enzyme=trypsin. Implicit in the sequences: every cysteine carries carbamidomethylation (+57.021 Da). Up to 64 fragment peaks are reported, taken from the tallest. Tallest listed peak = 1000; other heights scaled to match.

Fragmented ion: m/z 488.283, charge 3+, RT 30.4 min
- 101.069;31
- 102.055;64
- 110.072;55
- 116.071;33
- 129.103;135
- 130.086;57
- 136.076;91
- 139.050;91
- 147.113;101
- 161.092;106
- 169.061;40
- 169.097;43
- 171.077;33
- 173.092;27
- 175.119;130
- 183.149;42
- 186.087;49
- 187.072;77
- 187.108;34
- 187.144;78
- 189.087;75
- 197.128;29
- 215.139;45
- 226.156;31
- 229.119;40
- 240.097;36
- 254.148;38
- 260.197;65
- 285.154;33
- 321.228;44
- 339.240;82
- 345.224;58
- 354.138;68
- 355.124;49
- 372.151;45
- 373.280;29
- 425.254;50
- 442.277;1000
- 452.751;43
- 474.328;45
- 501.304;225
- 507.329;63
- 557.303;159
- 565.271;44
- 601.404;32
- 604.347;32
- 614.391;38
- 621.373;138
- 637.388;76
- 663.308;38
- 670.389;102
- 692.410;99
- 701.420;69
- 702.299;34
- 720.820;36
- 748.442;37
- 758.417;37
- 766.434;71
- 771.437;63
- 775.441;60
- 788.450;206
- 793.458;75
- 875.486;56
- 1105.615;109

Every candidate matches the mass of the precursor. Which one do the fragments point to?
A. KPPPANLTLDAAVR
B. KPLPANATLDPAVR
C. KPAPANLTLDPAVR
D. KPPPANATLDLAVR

Answer B: KPLPANATLDPAVR.

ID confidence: 99%
Peak identities:
169.097	internal PA
173.092	internal AT
175.119	y1
186.087	internal AN
187.144	internal TL-CO
197.128	internal TL-H2O
215.139	internal TL
226.156	b2
229.119	internal LD
321.228	b3-H2O
339.240	b3
345.224	y3
425.254	y4-NH3
442.277	y4
507.329	b5
557.303	y5
604.347	b6-NH3
621.373	b6
670.389	y6
692.410	b7
771.437	y7
775.441	b8-H2O
793.458	b8